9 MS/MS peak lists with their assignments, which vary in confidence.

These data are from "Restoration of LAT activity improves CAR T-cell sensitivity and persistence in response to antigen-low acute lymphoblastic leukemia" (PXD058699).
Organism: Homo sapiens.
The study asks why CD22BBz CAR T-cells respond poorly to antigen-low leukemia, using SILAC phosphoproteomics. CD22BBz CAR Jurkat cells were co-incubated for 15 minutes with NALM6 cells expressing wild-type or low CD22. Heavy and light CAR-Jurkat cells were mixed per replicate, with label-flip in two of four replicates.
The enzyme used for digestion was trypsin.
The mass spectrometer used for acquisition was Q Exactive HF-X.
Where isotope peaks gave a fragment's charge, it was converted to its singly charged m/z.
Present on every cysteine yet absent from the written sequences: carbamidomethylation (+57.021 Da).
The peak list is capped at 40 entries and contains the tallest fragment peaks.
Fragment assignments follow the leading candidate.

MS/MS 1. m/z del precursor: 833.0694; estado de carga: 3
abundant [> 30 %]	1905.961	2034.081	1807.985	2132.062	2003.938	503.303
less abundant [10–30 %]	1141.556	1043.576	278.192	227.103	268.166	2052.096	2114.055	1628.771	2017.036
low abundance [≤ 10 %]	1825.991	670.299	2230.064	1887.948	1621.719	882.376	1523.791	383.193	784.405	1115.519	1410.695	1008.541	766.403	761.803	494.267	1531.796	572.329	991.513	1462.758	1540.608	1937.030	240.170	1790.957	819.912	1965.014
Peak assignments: 278.19: y2 +PR(+6.02); 503.30: y4 +PQ; 670.30: y5 +S(+79.97); 882.38: y7 +PD; 1141.56: y9 +PR(+6.02); 2003.94: y17; 1115.52: y19^2+ +PE; 268.17: b3 +APV; 494.27: b5 +PE; 572.33: y5-98; 784.41: y7-98; 1043.58: y9-98; 1410.70: y12-98; 1523.79: y13-98; 819.91: y14-98^2+; 1905.96: y17-98; 2132.06: y19-98; 240.17: a3; 227.10: int PE; 383.19: int PGLD
First choice: APVPEPGLDLSLS(+79.97)PR(+6.02)PDS(+79.97)PQPR(+6.02) 80%; else APVPEPGLDLS(+79.97)LSPR(+6.02)PDS(+79.97)PQPR(+6.02) 5%
The site of the modification is ambiguous.

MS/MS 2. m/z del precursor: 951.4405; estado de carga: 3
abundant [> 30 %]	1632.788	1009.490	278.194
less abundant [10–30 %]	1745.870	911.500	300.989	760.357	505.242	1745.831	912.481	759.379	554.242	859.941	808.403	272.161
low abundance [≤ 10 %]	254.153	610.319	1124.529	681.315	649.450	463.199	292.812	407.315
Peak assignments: 278.19: y2 +PR(+6.02); 554.24: y9^2+; 272.16: b3 +LGT; 759.38: b14^2+; 1632.79: b15 +D; 1745.87: b16 +L; 1009.49: y9-98; 505.24: y9-98^2+; 254.15: b3-18
First choice: LGTLAQLHASHCLDDLPLST(+79.97)PSS(+79.97)PR(+6.02) 30%; else LGTLAQLHASHCLDDLPLS(+79.97)TPSS(+79.97)PR(+6.02) 15%; else LGTLAQLHASHCLDDLPLSTPS(+79.97)S(+79.97)PR(+6.02) 10%; else none of these 45%
The site of the modification is ambiguous.

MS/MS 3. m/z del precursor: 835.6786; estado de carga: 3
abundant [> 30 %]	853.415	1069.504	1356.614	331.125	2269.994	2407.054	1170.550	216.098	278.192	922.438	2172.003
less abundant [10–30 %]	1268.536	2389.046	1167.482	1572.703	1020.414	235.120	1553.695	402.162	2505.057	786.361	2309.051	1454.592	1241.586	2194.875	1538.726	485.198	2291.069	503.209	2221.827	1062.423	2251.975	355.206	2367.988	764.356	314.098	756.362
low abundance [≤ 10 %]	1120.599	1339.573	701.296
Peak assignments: 278.19: y2 +PR(+6.02); 2367.99: y20; 235.12: b2 +HP; 503.21: b9^2+; 1120.60: y10-98; 2269.99: y20-98
First choice: HPPDDDLSQDS(+79.97)PEQEASK(+4.03)S(+79.97)PR(+6.02) 35%; else HPPDDDLS(+79.97)QDSPEQEASK(+4.03)S(+79.97)PR(+6.02) 5%; else none of these 60%
The site of the modification is ambiguous.

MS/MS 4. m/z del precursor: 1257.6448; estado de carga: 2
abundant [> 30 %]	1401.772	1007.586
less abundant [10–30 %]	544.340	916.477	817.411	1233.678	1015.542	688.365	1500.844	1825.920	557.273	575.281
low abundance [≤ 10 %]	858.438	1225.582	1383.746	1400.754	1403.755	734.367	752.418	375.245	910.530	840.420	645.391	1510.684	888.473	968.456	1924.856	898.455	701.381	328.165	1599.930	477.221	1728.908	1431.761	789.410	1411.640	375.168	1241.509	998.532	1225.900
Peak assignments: 544.34: y5; 645.39: y6 +T; 910.53: y9 +PPA; 1007.59: y10 +P; 1233.68: y12 +PE; 1401.77: y14 +PA; 701.38: y14^2+; 1500.84: y15 +V; 1599.93: y16 +V; 1383.75: y14-18; 575.28: b6-98; 688.37: b7-98; 817.41: b8-98; 916.48: b9-98; 1015.54: b10-98
First choice: T(+79.97)VSFSAIEVVPAPEPPPATPPQAK(+4.03) 50%; else TVSFS(+79.97)AIEVVPAPEPPPATPPQAK(+4.03) 25%; else TVS(+79.97)FSAIEVVPAPEPPPATPPQAK(+4.03) 15%
The site of the modification is ambiguous.

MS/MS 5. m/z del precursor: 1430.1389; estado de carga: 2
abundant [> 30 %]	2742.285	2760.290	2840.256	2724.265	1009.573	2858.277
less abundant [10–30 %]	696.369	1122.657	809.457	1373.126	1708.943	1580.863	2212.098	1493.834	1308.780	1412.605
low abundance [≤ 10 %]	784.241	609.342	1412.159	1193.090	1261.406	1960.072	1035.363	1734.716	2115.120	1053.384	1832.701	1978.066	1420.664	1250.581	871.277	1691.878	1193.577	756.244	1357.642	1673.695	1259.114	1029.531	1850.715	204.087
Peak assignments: 609.34: y5; 696.37: y6 +S; 809.46: y7 +L; 1009.57: y9 +SL; 1122.66: y10 +I; 1308.78: y12 +SV; 1493.83: y14 +GQ; 1580.86: y15 +S; 1708.94: y16 +Q; 1193.09: y22^2+; 1250.58: y23^2+ +D; 784.24: b7; 871.28: b8 +S; 1850.72: b17; 1691.88: y16-17; 1978.07: y19-98; 1029.53: y19-18^2+; 2115.12: y20-98; 1259.11: y24-98^2+; 1053.38: b10-98; 1261.41: b11-18; 1832.70: b17-18; 756.24: a7
First choice: EDDDGDHSS(+79.97)LQSGQSVISLLSSEELK(+4.03) 70%; else EDDDGDHS(+79.97)SLQSGQSVISLLSSEELK(+4.03) 25%
The site of the modification is ambiguous.

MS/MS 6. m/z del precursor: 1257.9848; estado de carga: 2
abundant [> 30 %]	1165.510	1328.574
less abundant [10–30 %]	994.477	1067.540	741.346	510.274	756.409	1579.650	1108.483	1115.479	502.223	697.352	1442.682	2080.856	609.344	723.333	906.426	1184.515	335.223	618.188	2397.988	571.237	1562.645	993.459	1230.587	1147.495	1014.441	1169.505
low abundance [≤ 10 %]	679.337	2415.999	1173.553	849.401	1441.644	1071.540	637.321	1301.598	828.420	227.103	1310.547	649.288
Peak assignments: 828.42: y8; 1173.55: y11 +MDV
First choice: M(+15.99)DSEDS(+79.97)ISST(+79.97)IMDVDSTISSGR(+6.02) 10%; else M(+15.99)DSEDS(+79.97)ISS(+79.97)TIMDVDSTISSGR(+6.02) 5%; else M(+15.99)DSEDSIS(+79.97)S(+79.97)TIMDVDSTISSGR(+6.02) 5%; else M(+15.99)DS(+79.97)EDSISST(+79.97)IMDVDSTISSGR(+6.02) 5%; else none of these 75%
The site of the modification is ambiguous.

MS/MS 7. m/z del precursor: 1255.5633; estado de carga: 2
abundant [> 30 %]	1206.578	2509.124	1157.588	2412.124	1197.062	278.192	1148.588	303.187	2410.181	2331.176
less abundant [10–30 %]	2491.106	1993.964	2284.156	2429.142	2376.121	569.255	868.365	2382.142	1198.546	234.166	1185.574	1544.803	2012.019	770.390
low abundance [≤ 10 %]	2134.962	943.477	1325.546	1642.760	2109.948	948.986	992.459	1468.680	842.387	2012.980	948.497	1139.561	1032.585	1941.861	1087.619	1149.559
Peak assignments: 278.19: y2 +PR(+6.02); 842.39: y8; 1185.57: y11 +PFV; 1468.68: y14 +PGE; 1642.76: y16 +SS; 1941.86: y19 +PSD; 2109.95: y21 +PA; 234.17: b2 +R(+6.02)A; 569.26: b5 +S(+79.97)PA; 868.37: b8 +PSD; 1325.55: b13; 303.19: b3-98; 770.39: b8-98; 2134.96: b22-98; 1206.58: p-98^2+
First choice: R(+6.02)AS(+79.97)PAPSDSSPGEPFVGGPVSS(+79.97)PR(+6.02) 85%; else none of these 15%
Elemental formula: C88[13C]12H158N30O41P2; Theoretical neutral mass: 2509.1079 Da; Error: +1.7 ppm; Intensity explained: 32%

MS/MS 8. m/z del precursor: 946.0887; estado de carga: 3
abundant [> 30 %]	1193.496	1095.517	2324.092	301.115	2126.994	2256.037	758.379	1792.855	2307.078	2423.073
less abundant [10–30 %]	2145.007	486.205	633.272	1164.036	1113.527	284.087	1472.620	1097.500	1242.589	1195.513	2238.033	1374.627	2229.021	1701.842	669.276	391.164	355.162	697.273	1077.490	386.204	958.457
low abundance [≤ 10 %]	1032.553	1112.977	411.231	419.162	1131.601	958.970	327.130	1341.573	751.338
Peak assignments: 1131.60: y9; 1112.98: y18^2+; 2423.07: y20 +PT; 301.12: b3 +GQD; 2126.99: y18-98; 284.09: b3-17
First choice: GQDLPTPDQDNGYHS(+79.97)LEEEHSLLR(+6.02) 25%; else GQDLPTPDQDNGY(+79.97)HSLEEEHSLLR(+6.02) 15%; else GQDLPTPDQDNGYHSLEEEHS(+79.97)LLR(+6.02) 15%; else none of these 45%
The site of the modification is ambiguous.

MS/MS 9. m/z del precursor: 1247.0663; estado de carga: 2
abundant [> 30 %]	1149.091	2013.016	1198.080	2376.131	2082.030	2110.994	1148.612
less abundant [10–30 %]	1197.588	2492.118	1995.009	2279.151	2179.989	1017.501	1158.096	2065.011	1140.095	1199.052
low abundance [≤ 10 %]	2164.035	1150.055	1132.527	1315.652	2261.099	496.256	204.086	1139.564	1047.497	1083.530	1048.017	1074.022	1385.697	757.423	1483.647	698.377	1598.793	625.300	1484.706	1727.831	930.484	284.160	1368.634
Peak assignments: 496.26: y4; 625.30: y5 +E; 757.42: y6 +K(+4.03); 1017.50: y8 +ME; 1132.53: y9 +D; 1483.65: y12 +S(+79.97)AL; 1598.79: y14-98; 1727.83: y15-98; 930.48: y16-98^2+; 1047.50: y18-18^2+; 284.16: b3-98; 1198.08: p-98^2+
First choice: TLS(+79.97)PGK(+4.03)ENVS(+79.97)ALDMEK(+4.03)ESEEK(+4.03) 50%; else T(+79.97)LSPGK(+4.03)ENVS(+79.97)ALDMEK(+4.03)ESEEK(+4.03) 45%
The site of the modification is ambiguous.